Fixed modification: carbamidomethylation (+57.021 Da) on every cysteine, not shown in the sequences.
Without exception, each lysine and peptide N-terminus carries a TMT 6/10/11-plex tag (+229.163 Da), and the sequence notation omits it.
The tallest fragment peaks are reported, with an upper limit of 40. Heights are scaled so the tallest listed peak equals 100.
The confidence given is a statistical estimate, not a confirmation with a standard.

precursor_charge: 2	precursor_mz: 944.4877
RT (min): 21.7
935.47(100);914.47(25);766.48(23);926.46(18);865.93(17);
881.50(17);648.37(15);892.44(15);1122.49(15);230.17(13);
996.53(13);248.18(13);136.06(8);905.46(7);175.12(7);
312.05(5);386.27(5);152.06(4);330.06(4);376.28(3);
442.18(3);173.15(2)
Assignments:
  175.12 y1 +R
  766.48 y4 +KSF
  881.50 y5 +D
  996.53 y6 +D
  386.27 b1 +R
  648.37 b3 +FD
  892.44 b5 +ED
  1122.49 b7 +DD
  935.47 precursor-18^2
  230.17 whole tag
Candidate peptides:
#1 RFDEDDDKSFR	firm
PTMs: only the fixed ones; Molecular formula: C76[13C]8H128N20[15N]2O27; Monoisotopic mass: 1886.9528 Da; Precursor mass error: +4.2 ppm; Backbone bonds with an ion: 6 of 10; Source protein: Liprin-alpha-1 (PPFIA1, Q13136); Taxon: Homo sapiens; Precursor neutral mass: 1886.961 Da

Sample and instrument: Sampled organism(s): Homo sapiens. Conditions of this sample: strain: NCI-H1155; material: cells; health: lung cancer cell line; dose: 1 µM; time: 3 h; extract: IMAC phosphopeptide enrichment; tmt channels: DMSO vehicle, foretinib, cabozantinib (duplicates each). Digestion: trypsin. Spectrometer: Q Exactive.